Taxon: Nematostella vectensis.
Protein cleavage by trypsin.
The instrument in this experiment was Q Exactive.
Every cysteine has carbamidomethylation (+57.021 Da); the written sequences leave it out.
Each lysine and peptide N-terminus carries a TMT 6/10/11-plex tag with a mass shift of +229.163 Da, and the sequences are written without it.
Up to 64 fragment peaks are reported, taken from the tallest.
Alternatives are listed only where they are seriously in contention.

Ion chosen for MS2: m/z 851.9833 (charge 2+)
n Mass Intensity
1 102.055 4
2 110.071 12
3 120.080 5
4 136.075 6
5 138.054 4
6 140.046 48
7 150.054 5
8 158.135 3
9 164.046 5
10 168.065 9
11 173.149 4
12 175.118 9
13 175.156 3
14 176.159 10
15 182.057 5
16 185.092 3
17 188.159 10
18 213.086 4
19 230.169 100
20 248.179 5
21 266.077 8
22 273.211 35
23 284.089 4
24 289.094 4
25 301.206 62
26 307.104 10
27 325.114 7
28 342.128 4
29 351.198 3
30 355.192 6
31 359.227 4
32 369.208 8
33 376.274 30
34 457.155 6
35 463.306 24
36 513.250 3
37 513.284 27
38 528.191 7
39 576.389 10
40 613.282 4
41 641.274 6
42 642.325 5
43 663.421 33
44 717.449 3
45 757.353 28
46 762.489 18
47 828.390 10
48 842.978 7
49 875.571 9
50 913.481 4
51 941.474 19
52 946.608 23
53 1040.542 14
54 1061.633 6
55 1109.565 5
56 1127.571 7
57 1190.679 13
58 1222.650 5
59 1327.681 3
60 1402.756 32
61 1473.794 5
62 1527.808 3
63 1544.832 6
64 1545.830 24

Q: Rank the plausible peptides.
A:
  APDEDALVSLSK [almost certain]

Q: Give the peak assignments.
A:
  376.274 y1 +K
  463.306 y2 +S
  576.389 y3 +L
  663.421 y4 +S
  762.489 y5 +V
  875.571 y6 +L
  946.608 y7 +A
  1061.633 y8 +D
  1190.679 y9 +E
  1402.756 y11 +PD
  301.206 b1 +A
  513.284 b3 +PD
  642.325 b4 +E
  757.353 b5 +D
  828.390 b6 +A
  941.474 b7 +L
  1040.542 b8 +V
  1127.571 b9 +S
  1327.681 b11 +LS
  1109.565 b9-H2O
  1222.650 b10-H2O
  273.211 a1
  913.481 a7
  842.978 p-H2O++
  185.092 internal-PD-CO
  213.086 internal-PD
  342.128 internal-PDE
  457.155 internal-PDED
  528.191 internal-PDEDA
  641.274 internal-PDEDAL
  102.055 imm(E)
  230.169 tag ion

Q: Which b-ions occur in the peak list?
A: b1, b3, b4, b5, b6, b7, b8, b9 and b11.

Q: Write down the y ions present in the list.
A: y1, y2, y3, y4, y5, y6, y7, y8, y9 and y11.

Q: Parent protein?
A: peptidyl-tRNA hydrolase (NEMVEDRAFT_v1g185757, A7S519), residues 62 to 73.